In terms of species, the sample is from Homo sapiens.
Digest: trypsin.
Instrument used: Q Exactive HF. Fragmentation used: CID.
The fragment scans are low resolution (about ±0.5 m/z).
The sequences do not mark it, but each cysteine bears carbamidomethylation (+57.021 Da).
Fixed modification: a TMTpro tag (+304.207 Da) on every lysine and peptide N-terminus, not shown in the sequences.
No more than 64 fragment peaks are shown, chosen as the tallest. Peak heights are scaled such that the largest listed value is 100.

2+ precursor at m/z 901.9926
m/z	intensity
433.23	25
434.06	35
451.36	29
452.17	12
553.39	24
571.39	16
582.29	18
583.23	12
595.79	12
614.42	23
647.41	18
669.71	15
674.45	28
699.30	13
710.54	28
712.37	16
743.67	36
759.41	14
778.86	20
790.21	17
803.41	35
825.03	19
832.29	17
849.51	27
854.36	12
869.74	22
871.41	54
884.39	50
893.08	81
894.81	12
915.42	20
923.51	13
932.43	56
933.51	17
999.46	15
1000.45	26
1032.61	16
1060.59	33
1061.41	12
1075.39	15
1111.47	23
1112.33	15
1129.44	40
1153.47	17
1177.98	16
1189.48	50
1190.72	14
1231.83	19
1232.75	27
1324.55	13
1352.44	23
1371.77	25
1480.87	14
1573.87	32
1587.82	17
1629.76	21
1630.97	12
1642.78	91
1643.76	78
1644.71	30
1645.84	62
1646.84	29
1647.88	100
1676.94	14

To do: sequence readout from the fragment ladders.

The 2+ precursor ion, m/z 901.9926, has neutral mass 1801.971 Da.

y ladder (C-terminus first), start = water + proton (19.018):
y1 451.36: +432.34 = K(+304.21)
y2 614.42: +163.06 = Y
y3 743.67: +129.25 = E
y4 871.41: +127.74 = Q
y5 1000.45: +129.04 = E
y6 1129.44: +128.99 = E
Last y ion to whole peptide (MH+): 673.54 = a gap, not read here

b series | from N-terminus | start H+ (1.007):
b1 433.23: +432.22 = Q with the terminal +304.21
b3 674.45: +241.22 = possibly L/I + Q (order not shown)
b4 803.41: +128.96 = E
b5 932.43: +129.02 = E
b6 1060.59: +128.16 = Q
b7 1189.48: +128.89 = E
b8 1352.44: +162.96 = Y
Remainder from the last b ion to MH+ minus water: 432.53 = K(+304.21)

That gives Q{241.22}EEQEYK; these steps do not settle the rest.

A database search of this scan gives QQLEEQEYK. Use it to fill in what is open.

- QL: calculated 241.143, observed 241.22
Calculated mass 1801.971 Da; observed 1801.971 Da.

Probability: 99%
Fragment assignments: 451.36 [y1], 614.42 [y2], 743.67 [y3], 871.41 [y4], 1000.45 [y5], 1129.44 [y6], 433.23 [b1], 674.45 [b3], 803.41 [b4], 932.43 [b5], 1060.59 [b6], 1189.48 [b7], 1352.44 [b8], 854.36 [y4-NH3], 1111.47 [y6-H2O], 915.42 [b5-NH3], 893.08 [precursor-H2O^2], 933.51 [b5 13C], 1061.41 [b6 13C], 1112.33 [y6-H2O 13C]